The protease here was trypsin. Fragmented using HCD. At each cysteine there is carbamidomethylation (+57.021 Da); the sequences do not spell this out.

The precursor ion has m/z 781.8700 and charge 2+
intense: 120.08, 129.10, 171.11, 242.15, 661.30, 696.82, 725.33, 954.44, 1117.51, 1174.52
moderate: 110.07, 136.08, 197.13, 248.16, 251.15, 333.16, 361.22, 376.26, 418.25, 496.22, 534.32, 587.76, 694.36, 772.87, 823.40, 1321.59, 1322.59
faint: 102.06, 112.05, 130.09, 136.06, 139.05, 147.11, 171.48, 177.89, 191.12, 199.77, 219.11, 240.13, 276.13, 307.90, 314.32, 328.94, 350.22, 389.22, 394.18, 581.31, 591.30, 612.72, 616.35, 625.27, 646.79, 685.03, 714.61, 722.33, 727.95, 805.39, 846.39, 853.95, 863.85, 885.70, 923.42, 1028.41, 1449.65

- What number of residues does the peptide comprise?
  14 residues.

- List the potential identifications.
  IGAFGYMECSAKTK (99%)

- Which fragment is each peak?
  imm E at 102.06 | imm F at 120.08 | y1-H2O+ at 129.10 | y1-NH3+ at 130.09 | imm Y at 136.08 | y1+ at 147.11 | b2+ at 171.11 | AF-CO internal at 191.12 | AF internal at 219.11 | b3+ at 242.15 | y2+ at 248.16 | GAF internal at 276.13 | GAFG internal at 333.16 | a4+ at 361.22 | y3+ at 376.26 | b4+ at 389.22 | y5+ at 534.32 | y10++ at 587.76 | y11++ at 661.30 | y6+ at 694.36 | y12++ at 696.82 | b7-H2O+ at 722.33 | y13++ at 725.33 | parent-H2O++ at 772.87 | y7-H2O+ at 805.39 | y7+ at 823.40 | y8+ at 954.44 | y9+ at 1117.51 | y10+ at 1174.52 | y11+ at 1321.59 | y11+ M+1 at 1322.59 | y13+ at 1449.65

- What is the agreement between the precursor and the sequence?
  The calculated m/z is 781.8707, so the error is -0.9 ppm.

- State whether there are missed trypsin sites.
  The peptide has 1, after K12.